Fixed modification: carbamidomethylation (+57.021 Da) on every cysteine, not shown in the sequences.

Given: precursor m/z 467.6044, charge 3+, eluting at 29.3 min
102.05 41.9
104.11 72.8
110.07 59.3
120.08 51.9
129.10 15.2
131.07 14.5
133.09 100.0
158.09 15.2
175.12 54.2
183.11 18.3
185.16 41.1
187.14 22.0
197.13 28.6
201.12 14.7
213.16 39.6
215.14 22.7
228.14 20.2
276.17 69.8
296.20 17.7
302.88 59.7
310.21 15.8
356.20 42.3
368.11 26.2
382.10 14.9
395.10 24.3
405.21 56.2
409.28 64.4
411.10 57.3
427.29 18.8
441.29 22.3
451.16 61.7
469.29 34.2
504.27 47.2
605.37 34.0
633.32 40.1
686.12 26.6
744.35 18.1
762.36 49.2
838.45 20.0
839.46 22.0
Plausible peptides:
* IVITIVEEVETR [very strong]
PTMs: none | Calculated mass: 1399.7922 Da | Precursor error: -0.6 ppm | Backbone bonds with an ion: 8 of 11 | From protein: Plectin (Plec, Q9QXS1) | Species: Mus musculus | Residues whose order the peaks leave open: I1-V2, I3-T4, I5-V6
Marked peaks: 102.05: Imm-E | 158.09: y1-NH3 | 175.12: y1 | 185.16: a2 | 213.16: b2 | 276.17: y2 | 405.21: y3 | 409.28: b4-H2O | 427.29: b4 | 504.27: y4 | 633.32: y5 | 744.35: y6-H2O | 762.36: y6

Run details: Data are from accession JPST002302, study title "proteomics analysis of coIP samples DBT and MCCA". Derived from Mus musculus. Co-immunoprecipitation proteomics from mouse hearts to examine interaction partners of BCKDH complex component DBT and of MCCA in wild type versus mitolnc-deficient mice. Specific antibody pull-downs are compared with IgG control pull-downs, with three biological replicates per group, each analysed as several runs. The proteins had been digested by trypsin. The mass spectrometer used was Q Exactive, with HCD as the fragmentation method.